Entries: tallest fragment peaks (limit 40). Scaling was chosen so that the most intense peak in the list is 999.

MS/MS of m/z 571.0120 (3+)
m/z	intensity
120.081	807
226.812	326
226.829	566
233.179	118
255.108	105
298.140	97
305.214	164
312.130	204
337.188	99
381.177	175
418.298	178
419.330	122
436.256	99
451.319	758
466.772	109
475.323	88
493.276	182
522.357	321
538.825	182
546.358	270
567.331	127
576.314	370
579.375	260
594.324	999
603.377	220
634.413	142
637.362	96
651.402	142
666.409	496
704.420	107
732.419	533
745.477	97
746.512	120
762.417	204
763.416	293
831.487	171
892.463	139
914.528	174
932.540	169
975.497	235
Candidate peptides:
- [+304.2071]-LQGEVTISGAK[+304.2071] - 0.99
Mods: a TMTpro tag on the N-terminus and a TMTpro tag on K11; Elemental formula: C63[13C]14H133N15[15N]4O23; Monoisotopic mass: 1710.0173 Da; Explained intensity: 38%; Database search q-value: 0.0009
Ion assignments: y1 (451.32); y2 (522.36); y3 (579.38); y4 (666.41); b1 (418.30); b2 (546.36); b3 (603.38); b4 (732.42); b5 (831.49); b6 (932.54); b6-18 (914.53); a4 (704.42); whole tag (305.21)

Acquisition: Enzyme: trypsin. The instrument in this experiment was Orbitrap Fusion Lumos.